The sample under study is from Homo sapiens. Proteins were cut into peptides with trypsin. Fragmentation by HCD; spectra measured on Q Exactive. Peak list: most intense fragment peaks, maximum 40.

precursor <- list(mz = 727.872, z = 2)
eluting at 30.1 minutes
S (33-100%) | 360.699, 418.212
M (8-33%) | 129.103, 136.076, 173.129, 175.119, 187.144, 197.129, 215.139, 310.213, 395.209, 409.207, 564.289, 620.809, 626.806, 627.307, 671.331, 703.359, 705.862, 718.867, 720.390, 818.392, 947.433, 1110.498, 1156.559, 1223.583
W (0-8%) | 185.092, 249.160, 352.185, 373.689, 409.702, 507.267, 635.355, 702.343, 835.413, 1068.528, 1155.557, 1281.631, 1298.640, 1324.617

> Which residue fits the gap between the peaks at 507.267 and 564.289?
The spacing comes out at 57.022. That corresponds to glycine (G), residue mass 57.021.

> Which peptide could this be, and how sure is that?
ITLYEDRGFQGR [very high, 99%]

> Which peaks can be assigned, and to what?
immonium Y = 136.076, y(1) = 175.119, a(2) = 187.144, b(2)-H2O = 197.129, b(2) = 215.139, b(3)-H2O = 310.213, y(6)-NH3 2+ = 352.185, y(6) 2+ = 360.699, y(7)-H2O 2+ = 409.207, y(7)-NH3 2+ = 409.702, y(7) 2+ = 418.212, y(4) = 507.267, y(5) = 564.289, y(10) 2+ = 620.809, y(11) 2+ = 671.331, y(6)-NH3 = 703.359, precursor-H2O 2+ = 718.867, y(6) = 720.390, y(7)-NH3 = 818.392, y(7) = 835.413, y(8)-NH3 = 947.433, y(9)-NH3 = 1110.498, y(11)-NH3 = 1324.617

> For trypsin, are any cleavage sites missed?
1 missed, following R7.

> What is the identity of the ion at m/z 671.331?
m/z 671.331 = y(11) 2+; the last 11 residues (TLYEDRGFQGR), charge 2+.